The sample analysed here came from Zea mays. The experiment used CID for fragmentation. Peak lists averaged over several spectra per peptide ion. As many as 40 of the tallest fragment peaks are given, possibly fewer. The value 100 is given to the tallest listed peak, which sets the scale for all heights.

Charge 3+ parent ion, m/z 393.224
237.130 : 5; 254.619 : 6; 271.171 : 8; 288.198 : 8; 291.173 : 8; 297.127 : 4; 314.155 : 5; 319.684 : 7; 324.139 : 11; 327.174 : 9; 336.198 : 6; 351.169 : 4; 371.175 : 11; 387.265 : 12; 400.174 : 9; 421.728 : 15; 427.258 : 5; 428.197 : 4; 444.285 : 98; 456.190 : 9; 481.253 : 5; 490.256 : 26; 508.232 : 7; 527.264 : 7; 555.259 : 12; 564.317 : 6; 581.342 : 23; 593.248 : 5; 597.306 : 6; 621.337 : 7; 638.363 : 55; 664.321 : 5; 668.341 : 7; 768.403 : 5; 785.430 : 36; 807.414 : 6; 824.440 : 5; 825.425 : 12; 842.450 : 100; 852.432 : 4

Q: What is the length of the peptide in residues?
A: Length: 11 residues.

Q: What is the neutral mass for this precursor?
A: With 1.00728 as the proton mass, (m/z − 1.00728) × 3 = 1176.650 Da.

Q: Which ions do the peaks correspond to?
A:
237.130 int VH
271.171 y2-NH3
288.198 y2
291.173 y5(2+)
319.684 y6(2+)
327.174 y9(3+)
336.198 b3
351.169 int GHGV
387.265 y3
421.728 y8(2+)
427.258 y4-NH3
444.285 y4
490.256 y9(2+)
564.317 y5-NH3
581.342 y5
597.306 b6
621.337 y6-NH3
638.363 y6
768.403 y7-NH3
785.430 y7
825.425 y8-NH3
842.450 y8

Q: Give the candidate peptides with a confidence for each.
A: VVHGFGHGVLR (0.99)